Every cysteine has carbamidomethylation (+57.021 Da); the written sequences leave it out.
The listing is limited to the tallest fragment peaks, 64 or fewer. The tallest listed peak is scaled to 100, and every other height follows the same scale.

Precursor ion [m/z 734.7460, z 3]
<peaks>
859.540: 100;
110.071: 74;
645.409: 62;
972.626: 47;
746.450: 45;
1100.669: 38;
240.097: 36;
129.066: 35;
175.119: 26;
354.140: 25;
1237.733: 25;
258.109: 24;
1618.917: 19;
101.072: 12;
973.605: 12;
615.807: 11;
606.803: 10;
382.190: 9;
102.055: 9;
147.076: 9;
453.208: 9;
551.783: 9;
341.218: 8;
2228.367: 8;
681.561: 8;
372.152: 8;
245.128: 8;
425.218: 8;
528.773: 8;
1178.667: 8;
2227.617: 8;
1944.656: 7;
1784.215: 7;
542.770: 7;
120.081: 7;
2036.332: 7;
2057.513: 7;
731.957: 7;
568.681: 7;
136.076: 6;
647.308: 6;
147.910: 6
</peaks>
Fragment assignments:
175.119: y(1)+
645.409: y(5)+
746.450: y(6)+
859.540: y(7)+
972.626: y(8)+
1237.733: y(10)+
1618.917: y(13)+
258.109: b(2)+
372.152: b(3)+
551.783: b(9)++
615.807: b(10)++
240.097: b(2)-H2O+
354.140: b(3)-H2O+
453.208: b(4)-H2O+
542.770: b(9)-H2O++
606.803: b(10)-H2O++
102.055: a(1)+
245.128: internal-PF
382.190: internal-LHM
101.072: imm. Q
110.071: imm. H
120.081: imm. F
Candidates:
1) EQNVLHMLHQILTPFLLR [high]
Modifications: none
Calculated mass: 2201.2143 Da
Error: +0.8 ppm
Bond coverage: 10 of 17
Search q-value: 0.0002
From protein: Lymphoid-specific helicase (HELLS, Q9NRZ9)
Protein positions: 433-450
Protein's organism: Homo sapiens
Measured neutral mass: 2201.216 Da
Stretches of unproven order: E1-Q2, V4-L5, H6-L8, P14-L17

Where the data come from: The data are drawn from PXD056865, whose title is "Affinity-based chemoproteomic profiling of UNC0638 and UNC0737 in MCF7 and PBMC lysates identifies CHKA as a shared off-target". The sample analysed here came from Homo sapiens. Experimental condition: strain: MCF7; material: whole cell lysate; extract: affinity pull-down on immobilised UNC0965 (biotinylated UNC0638). Peptides were generated by digestion with trypsin. The experiment used Q Exactive as its mass spectrometer. Peaks come from MaxQuant's processed lists, in which most multiply charged fragments are given as 1+.